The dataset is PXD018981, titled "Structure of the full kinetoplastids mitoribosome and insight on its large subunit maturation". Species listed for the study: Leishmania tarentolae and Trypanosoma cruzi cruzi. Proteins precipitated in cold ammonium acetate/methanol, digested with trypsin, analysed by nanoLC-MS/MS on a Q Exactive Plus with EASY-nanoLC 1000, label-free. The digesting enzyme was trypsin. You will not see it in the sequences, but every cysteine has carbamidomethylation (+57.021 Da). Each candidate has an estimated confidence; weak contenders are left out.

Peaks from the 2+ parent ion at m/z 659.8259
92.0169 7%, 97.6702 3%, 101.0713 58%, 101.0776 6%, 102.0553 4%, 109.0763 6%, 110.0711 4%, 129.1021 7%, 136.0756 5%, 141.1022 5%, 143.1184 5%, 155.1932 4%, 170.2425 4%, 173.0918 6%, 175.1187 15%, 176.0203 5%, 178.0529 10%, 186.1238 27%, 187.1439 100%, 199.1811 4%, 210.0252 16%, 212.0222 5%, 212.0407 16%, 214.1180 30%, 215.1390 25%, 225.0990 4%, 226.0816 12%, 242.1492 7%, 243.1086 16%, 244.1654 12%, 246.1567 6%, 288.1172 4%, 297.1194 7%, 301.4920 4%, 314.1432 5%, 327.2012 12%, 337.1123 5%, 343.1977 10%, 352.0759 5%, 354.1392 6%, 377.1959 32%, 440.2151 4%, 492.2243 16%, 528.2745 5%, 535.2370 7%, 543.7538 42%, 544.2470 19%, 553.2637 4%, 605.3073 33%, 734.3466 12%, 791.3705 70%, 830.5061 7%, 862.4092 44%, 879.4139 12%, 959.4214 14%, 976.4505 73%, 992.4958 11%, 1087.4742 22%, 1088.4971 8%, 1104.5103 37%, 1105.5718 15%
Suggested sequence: TLQNAGELDMAR [99%]
Modifications: none; Elemental formula: C53H91N17O20S; Calculated mass: 1317.6347 Da; Mass error: +1.9 ppm; Backbone bonds with an ion: 10 of 11; Measured neutral mass: 1317.637 Da; Order not shown by the fragments: T1-L2
Labelled peaks: 101.0713 (immonium Q); 102.0553 (immonium E); 175.1187 (y1); 187.1439 (a2); 215.1390 (b2); 242.1492 (internal LQ); 243.1086 (internal QN); 246.1567 (y2); 314.1432 (internal QNA); 343.1977 (b3); 377.1959 (y3); 440.2151 (b4-17); 492.2243 (y4); 528.2745 (b5); 543.7538 (y10-18^2); 544.2470 (y10-17^2); 605.3073 (y5); 734.3466 (y6); 791.3705 (y7); 862.4092 (y8); 959.4214 (y9-17); 976.4505 (y9); 1087.4742 (y10-17); 1104.5103 (y10)